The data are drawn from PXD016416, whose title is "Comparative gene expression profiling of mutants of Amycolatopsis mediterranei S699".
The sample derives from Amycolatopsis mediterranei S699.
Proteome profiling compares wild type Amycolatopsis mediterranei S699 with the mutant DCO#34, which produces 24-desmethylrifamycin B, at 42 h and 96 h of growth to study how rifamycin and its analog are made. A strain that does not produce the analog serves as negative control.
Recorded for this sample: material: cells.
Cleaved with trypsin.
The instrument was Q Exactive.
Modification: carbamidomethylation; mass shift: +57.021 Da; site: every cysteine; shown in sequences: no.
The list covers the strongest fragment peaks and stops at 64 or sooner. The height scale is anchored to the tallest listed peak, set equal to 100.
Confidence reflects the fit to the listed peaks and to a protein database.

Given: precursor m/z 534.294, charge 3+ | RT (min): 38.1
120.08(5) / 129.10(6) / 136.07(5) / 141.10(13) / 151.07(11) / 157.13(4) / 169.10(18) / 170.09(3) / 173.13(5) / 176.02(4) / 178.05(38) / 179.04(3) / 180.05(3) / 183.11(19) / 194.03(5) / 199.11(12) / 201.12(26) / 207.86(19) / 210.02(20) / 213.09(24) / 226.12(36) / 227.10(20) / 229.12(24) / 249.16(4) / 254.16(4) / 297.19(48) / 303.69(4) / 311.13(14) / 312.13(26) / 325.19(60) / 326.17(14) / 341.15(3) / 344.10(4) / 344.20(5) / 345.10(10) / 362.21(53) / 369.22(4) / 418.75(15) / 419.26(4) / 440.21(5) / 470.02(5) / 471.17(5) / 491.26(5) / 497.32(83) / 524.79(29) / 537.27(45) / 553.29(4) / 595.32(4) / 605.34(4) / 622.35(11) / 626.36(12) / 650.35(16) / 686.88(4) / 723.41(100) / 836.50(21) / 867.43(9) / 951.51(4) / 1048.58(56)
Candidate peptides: {"LDPAGVPDLPEPRPK": "99%"}
Monoisotopic mass: 1599.8621 Da
Share of listed intensity explained: 70%
Backbone bonds with an ion: 8 of 14
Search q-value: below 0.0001
Precursor neutral mass: 1599.860 Da
Residues whose order the peaks leave open: L1-D2, A4-V6, P12-K15
Peak labels: 723.41 (y6), 497.32 (y4), 325.19 (internal-PAGV), 1048.58 (y9), 362.21 (y6^2+), 537.27 (internal-PAGVPD), 226.12 (internal-PAG), 524.79 (y9^2+), 201.12 (a2), 229.12 (b2), 213.09 (internal-DP), 836.50 (y7), 227.10 (internal-PE), 169.10 (internal-PA), 650.35 (b7), 418.75 (y7^2+), 326.17 (b3), 141.10 (internal-PA-CO), 199.11 (internal-PE-CO), 626.36 (y5), 622.35 (a7), 129.10 (y1-H2O), 951.51 (y8), 686.88 (y13^2+), 249.16 (y4^2+), 254.16 (internal-PR), 341.15 (internal-DPAG)